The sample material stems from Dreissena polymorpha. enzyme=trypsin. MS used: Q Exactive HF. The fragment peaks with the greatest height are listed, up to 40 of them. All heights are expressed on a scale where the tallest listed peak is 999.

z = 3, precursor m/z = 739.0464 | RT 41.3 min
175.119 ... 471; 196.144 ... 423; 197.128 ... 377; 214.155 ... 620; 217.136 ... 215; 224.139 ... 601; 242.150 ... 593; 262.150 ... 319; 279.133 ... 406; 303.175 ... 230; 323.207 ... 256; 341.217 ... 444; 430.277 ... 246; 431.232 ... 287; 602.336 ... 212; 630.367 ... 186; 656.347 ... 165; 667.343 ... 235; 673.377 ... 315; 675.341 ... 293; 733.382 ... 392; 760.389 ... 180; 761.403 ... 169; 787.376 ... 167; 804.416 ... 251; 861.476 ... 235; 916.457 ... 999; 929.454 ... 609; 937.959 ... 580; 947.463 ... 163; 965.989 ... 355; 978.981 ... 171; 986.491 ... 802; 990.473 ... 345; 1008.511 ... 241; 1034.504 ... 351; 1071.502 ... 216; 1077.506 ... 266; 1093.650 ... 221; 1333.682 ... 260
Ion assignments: y(1) 175.119, y(2) 303.175, y(3) 431.232, y(4) 602.336, y(5) 673.377, y(6) 804.416, y(8) 990.473, y(9) 1077.506, y(16)++ 937.959, b(2) 242.150, b(3) 341.217, y(5)-NH3 656.347, y(6)-NH3 787.376, y(16)-NH3++ 929.454, y(17)-NH3++ 978.981, b(2)-H2O 224.139, b(3)-H2O 323.207, b(9)-NH3 1008.511, a(2) 214.155, precursor-NH3+++ 733.382, int VP 197.128
Interpretation: QLVPQRDSTLSGEMAK[Carbamyl]QQR (prob. 90%)
Modifications: carbamylation on K16
Formula: C90H155N31O32S
Theoretical neutral mass: 2214.1175 Da
Share of listed intensity explained: 55%
Bond coverage: 10 of 18
Taxon: Dreissena polymorpha
Precursor neutral mass: 2214.117 Da
Residues the ladder does not order: Q1-L2, P4-L10, G12-E13